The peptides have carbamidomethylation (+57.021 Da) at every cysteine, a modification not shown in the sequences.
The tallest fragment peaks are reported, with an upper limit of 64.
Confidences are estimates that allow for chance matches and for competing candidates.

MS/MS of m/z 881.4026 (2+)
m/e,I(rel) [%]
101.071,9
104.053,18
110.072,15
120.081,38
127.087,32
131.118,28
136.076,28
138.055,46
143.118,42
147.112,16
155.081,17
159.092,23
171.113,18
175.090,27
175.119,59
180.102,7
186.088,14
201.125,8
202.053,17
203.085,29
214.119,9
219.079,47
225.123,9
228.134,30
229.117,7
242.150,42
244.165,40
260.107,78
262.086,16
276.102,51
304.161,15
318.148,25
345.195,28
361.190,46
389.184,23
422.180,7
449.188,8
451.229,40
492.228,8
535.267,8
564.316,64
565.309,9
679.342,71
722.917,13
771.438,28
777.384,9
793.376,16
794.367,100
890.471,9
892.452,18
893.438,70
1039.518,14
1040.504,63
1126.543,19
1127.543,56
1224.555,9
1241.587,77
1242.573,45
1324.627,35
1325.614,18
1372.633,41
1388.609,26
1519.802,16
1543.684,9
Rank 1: FDIEM(+15.99)SMRGDIFER, weak; FDIEMSM(+15.99)RGDIFER, weak
From protein: Neurolysin, mitochondrial (NLN, Q9BYT8)
Protein positions: 132-145
Protein's organism: Homo sapiens
Measured neutral mass: 1760.791 Da
Peaks accounted for (first sequence):
| m/z | ion |
|---|---|
| 104.053 | immonium M |
| 120.081 | immonium F |
| 175.119 | y1 |
| 304.161 | y2 |
| 451.229 | y3 |
| 564.316 | y4 |
| 679.342 | y5 |

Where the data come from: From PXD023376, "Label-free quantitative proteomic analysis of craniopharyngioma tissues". The sample was prepared from Homo sapiens. The sample: material: tumor tissue; clinical group: papillary craniopharyngioma. Digestion was done with trypsin. Instrument and fragmentation method: Q Exactive Plus, HCD.